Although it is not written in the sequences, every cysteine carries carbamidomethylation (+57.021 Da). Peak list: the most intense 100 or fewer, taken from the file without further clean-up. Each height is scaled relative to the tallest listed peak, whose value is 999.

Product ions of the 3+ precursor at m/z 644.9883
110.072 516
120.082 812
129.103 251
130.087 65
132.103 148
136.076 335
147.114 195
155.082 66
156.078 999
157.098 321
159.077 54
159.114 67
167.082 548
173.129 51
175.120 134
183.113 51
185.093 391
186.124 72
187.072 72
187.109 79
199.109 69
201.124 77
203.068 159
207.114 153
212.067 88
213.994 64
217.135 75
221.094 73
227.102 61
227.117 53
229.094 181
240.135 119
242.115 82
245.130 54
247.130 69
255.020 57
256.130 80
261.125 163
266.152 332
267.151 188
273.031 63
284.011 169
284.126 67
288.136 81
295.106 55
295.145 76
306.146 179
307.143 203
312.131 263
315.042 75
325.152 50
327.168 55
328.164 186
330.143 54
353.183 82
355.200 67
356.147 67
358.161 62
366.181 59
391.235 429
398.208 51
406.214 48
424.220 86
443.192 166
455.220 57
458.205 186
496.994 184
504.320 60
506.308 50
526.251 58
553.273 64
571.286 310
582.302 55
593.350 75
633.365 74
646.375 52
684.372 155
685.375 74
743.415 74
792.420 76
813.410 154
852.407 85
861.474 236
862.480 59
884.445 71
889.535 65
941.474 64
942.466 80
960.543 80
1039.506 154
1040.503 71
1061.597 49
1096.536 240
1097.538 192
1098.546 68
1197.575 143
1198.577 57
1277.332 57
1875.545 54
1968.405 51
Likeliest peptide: PSVSAFFTGPEELKDTAH, probability 99%
Modifications: none
Theoretical neutral mass: 1931.9265 Da
Error: +8.6 ppm
Explained intensity: 54%
Order taken from the database: P1-S2, V3-F7
Assigned peaks: 156.078 is y1 | 227.117 is y2 | 328.164 is y3 | 443.192 is y4 | 571.286 is y5 | 684.372 is y6 | 813.410 is y7 | 942.466 is y8 | 1039.506 is y9 | 1096.536 is y10 | 1197.575 is y11 | 185.093 is b2 | 553.273 is y5-H2O | 398.208 is y7-H2O++ | 167.082 is b2-H2O | 266.152 is b3-H2O | 353.183 is b4-H2O | 424.220 is b5-H2O | 157.098 is a2 | 155.082 is int. GP | 159.077 is int. SA | 159.114 is int. SV-CO | 187.109 is int. SV | 256.130 is int. TGP | 267.151 is int. FF-CO | 284.126 is int. GPE | 288.136 is int. SAF-H2O | 295.145 is int. FF | 306.146 is int. SAF | 356.147 is int. PEE | 366.181 is int. AFF | 110.072 is Imm-H | 120.082 is Imm-F | 685.375 is y6 iso1 | 1040.503 is y9 iso1 | 1097.538 is y10 iso1 | 1098.546 is y10 iso2 | 1198.577 is y11 iso1

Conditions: The sample originates from Homo sapiens. Fragmentation technique: HCD.